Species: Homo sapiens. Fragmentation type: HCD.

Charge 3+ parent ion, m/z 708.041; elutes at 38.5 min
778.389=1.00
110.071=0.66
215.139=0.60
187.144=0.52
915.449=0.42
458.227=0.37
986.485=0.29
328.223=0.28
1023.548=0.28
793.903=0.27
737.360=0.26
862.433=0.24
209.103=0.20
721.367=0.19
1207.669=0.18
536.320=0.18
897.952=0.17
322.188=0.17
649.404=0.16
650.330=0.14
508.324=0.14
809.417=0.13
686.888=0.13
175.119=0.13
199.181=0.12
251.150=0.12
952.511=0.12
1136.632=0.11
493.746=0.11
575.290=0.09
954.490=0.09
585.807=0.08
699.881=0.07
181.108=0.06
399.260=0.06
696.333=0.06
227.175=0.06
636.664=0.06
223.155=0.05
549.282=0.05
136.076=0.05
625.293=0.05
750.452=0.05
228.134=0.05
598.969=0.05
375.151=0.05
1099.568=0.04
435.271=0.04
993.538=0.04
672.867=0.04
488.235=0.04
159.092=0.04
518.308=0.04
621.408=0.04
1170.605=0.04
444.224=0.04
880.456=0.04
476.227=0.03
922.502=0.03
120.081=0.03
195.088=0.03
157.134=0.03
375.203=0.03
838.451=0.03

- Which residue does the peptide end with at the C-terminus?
  R (arginine).

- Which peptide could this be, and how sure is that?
  TLLAHLTSDAIAHGATTC[Carbamidomethyl]LR
Estimated confidence: 99%

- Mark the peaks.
  y1 +R = 175.119, y4 +TC[Carbamidomethyl]L = 549.282, y5 +T = 650.330, y6 +A = 721.367, y7 +G = 778.389, y8 +H = 915.449, y8^2+ = 458.227, y9 +A = 986.485, y9^2+ = 493.746, y10 +I = 1099.568, y11 +A = 1170.605, y11^2+ = 585.807, y14^2+ +TSD = 737.360, y15^2+ +L = 793.903, y16^2+ +H = 862.433, y17^2+ +A = 897.952, y17^3+ = 598.969, y18^2+ +L = 954.490, y18^3+ = 636.664, b2 +TL = 215.139, b3 +L = 328.223, b4 +A = 399.260, b5 +H = 536.320, b6 +L = 649.404, b7 +T = 750.452, b9 +SD = 952.511, b10 +A = 1023.548, b11 +I = 1136.632, b12 +A = 1207.669, b13^2+ +H = 672.867, b5-H2O = 518.308, a2 = 187.144, a5 = 508.324, a6 = 621.408, int AH-CO = 181.108, int HG = 195.088, int LL-CO = 199.181, int AH = 209.103, int HL-CO = 223.155, int LL = 227.175, int HL = 251.150, int LAH = 322.188, int TSDA = 375.151, int LLAH = 435.271, imm H = 110.071